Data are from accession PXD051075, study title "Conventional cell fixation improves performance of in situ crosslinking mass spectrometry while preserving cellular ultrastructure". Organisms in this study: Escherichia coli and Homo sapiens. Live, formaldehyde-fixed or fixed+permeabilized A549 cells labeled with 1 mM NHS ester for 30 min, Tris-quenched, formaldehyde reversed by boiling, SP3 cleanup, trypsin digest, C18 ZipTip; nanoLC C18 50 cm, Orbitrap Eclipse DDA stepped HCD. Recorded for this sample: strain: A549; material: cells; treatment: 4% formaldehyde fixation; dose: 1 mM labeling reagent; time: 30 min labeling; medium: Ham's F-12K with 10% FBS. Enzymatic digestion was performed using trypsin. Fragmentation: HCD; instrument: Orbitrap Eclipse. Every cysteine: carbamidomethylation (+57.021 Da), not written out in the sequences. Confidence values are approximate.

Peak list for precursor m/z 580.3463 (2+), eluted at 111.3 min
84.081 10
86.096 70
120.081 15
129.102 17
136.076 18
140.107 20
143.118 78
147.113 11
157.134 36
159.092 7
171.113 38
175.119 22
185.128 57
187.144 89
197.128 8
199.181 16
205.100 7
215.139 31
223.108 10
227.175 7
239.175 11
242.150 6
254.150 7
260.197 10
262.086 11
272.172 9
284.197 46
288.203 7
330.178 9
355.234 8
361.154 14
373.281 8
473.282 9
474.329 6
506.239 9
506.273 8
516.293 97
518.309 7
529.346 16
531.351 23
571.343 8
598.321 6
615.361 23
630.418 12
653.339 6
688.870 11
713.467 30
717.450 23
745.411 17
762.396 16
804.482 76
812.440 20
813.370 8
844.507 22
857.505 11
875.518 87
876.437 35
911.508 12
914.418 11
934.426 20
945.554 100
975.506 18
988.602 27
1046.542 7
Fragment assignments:
175.119 → y1 +R
288.203 → y2 +L
529.346 → y4 +QL
713.467 → y5 +K[Propionyl]
844.507 → y6 +M
945.554 → y7 +T
473.282 → y7 2+
215.139 → b2 +TI
197.128 → b2-H2O
187.144 → a2
571.343 → precursor-H2O 2+
355.234 → int QLL
86.096 → imm. L/I
Top hit: TITMK[Propionyl]QLLR [0.90]
Mods: propionylation on K5; Theoretical neutral mass: 1158.6795 Da; Error: -1.2 ppm; Bonds covered: 6 of 8; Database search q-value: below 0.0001; Observed mass: 1158.678 Da; Residues the ladder does not order: T1-I2, Q6-L7